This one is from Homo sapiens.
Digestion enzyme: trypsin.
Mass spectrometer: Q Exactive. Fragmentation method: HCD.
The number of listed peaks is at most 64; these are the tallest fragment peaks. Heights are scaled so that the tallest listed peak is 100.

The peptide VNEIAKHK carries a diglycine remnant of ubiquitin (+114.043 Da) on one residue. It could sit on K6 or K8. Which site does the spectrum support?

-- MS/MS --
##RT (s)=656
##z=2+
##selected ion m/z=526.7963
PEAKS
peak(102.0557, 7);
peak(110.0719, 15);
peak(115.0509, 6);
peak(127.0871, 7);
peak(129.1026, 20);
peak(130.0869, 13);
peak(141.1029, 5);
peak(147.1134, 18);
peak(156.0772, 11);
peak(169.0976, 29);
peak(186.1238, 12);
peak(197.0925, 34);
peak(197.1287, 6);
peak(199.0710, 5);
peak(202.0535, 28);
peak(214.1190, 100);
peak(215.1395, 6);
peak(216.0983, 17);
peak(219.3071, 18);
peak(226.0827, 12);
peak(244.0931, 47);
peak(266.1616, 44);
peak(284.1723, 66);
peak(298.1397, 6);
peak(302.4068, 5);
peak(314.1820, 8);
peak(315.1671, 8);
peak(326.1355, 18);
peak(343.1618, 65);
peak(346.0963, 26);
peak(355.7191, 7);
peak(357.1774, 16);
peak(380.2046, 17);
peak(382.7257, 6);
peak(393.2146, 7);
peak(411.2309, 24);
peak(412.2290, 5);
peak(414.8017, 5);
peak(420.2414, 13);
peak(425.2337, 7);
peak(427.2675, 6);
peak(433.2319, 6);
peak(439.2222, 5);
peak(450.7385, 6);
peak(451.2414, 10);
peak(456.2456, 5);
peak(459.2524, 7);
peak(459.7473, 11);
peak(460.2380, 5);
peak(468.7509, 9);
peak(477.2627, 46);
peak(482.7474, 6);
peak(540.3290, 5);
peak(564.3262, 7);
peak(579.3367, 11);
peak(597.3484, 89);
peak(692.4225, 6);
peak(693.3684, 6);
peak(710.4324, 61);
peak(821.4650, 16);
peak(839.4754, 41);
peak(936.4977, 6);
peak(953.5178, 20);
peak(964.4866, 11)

The evidence from y1 at 147.1134 and y2 at 284.1723 fits K6 and not K8. Modified at K6: VNEIAK[+114.0429]HK.

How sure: 0.99
Annotated peaks: 102.0557 is immonium E; 110.0719 is immonium H; 129.1026 is y1-H2O; 130.0869 is y1-NH3; 147.1134 is y1; 186.1238 is a2; 197.0925 is b2-NH3; 214.1190 is b2; 216.0983 is internal-NE-CO; 226.0827 is internal-NE-H2O; 244.0931 is internal-NE; 266.1616 is y2-H2O; 284.1723 is y2; 314.1820 is internal-AK[+114.0429]; 315.1671 is a3; 326.1355 is b3-NH3; 343.1618 is b3; 355.7191 is y5 2+; 357.1774 is internal-NEI; 380.2046 is internal-K[+114.0429]H; 420.2414 is y6 2+; 427.2675 is internal-IAK[+114.0429]; 439.2222 is b4-NH3; 451.2414 is internal-AK[+114.0429]H; 456.2456 is b4; 468.7509 is y7-NH3 2+; 477.2627 is y7 2+; 564.3262 is internal-IAK[+114.0429]H; 579.3367 is y4-H2O; 597.3484 is y4; 710.4324 is y5; 821.4650 is y6-H2O; 839.4754 is y6; 936.4977 is y7-NH3; 953.5178 is y7